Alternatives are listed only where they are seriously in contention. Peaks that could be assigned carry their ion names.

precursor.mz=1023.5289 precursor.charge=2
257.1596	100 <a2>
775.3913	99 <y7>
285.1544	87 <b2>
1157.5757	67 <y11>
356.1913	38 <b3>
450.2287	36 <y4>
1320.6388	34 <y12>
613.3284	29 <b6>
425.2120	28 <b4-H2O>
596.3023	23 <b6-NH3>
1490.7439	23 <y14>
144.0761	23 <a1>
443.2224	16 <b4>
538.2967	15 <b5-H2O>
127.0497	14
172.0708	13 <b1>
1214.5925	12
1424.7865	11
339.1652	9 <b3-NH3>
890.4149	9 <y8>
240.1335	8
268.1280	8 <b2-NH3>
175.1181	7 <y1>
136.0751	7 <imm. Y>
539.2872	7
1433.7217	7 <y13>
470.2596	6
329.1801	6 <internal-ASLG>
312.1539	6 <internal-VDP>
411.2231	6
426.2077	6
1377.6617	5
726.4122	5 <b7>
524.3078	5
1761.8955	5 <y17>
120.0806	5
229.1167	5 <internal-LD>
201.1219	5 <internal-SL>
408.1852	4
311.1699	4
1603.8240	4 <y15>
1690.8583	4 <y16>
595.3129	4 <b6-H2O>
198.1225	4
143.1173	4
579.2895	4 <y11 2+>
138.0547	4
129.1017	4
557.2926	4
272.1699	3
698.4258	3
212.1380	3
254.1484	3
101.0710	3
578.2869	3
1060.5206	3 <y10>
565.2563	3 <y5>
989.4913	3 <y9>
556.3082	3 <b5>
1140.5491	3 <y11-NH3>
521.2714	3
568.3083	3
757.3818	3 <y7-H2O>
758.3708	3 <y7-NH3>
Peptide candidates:
  (cam)-NIASLGIYPAVDPLDSTSR (probable, 85%)
Modified residues: carbamidomethylation on the N-terminus
Chemical formula: C89H144N24O31
Monoisotopic mass: 2045.0429 Da
Backbone bonds with an ion: 15 of 18
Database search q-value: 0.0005
Stretches of unproven order: P13-L14, S16-S18

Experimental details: Digested with trypsin. Tandem mass spectra were obtained on Q Exactive HF by means of HCD fragmentation.